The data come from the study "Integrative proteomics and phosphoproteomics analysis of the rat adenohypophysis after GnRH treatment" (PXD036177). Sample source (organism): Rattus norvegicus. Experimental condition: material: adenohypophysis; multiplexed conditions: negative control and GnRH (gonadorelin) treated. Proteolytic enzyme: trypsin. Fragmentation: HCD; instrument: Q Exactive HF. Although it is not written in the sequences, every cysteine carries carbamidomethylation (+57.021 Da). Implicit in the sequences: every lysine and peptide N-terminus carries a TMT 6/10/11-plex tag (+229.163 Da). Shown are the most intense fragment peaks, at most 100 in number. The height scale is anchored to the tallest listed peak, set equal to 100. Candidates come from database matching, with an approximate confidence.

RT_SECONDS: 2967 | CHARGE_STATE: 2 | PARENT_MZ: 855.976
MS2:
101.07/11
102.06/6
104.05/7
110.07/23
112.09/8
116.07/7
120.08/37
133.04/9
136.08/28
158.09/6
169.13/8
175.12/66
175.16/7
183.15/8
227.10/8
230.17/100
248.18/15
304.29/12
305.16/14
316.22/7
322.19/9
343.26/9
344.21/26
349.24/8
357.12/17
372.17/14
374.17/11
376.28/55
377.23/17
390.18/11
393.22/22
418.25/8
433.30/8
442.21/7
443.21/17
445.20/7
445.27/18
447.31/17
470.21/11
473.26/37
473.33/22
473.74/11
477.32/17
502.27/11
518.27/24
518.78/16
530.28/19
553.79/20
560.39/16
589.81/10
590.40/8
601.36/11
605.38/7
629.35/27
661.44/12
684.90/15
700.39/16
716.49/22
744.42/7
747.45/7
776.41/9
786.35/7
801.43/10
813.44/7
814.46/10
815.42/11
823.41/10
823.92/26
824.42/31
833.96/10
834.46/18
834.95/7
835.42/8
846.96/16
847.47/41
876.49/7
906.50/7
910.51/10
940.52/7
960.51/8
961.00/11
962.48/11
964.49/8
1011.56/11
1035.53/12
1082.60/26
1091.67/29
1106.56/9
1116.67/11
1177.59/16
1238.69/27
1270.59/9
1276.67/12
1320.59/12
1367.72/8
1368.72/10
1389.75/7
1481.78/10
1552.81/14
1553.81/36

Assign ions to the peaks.
y1 +R 175.12 | y2 +F 322.19 | y5 +AVL 605.38 | y7 +AA 747.45 | y8 +Y 910.51 | y9 +T 1011.56 | y10 +A 1082.60 | y12 +GV 1238.69 | y13 +E 1367.72 | b1 +N 344.21 | b2 +E 473.26 | b3 +G 530.28 | b4 +V 629.35 | b5 +A 700.39 | b6 +T 801.43 | b7 +Y 964.49 | b8 +A 1035.53 | b9 +A 1106.56 | b10 +A 1177.59 | b11 +V 1276.67 | b12 +L 1389.75 | y1-NH3 158.09 | y2-NH3 305.16 | y3-NH3 418.25 | a1 316.22 | a2 445.27 | precursor-H2O 2+ 846.96 | precursor-NH3 2+ 847.47 | imm(E) 102.06 | imm(R-NH3) 112.09 | imm(F) 120.08 | imm(Y) 136.08 | whole tag 230.17 | y13 iso1 1368.72

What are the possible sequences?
{"NEGVATYAAAVLFR": 0.99}

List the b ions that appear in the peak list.
b1, b2, b3, b4, b5, b6, b7, b8, b9, b10, b11 and b12.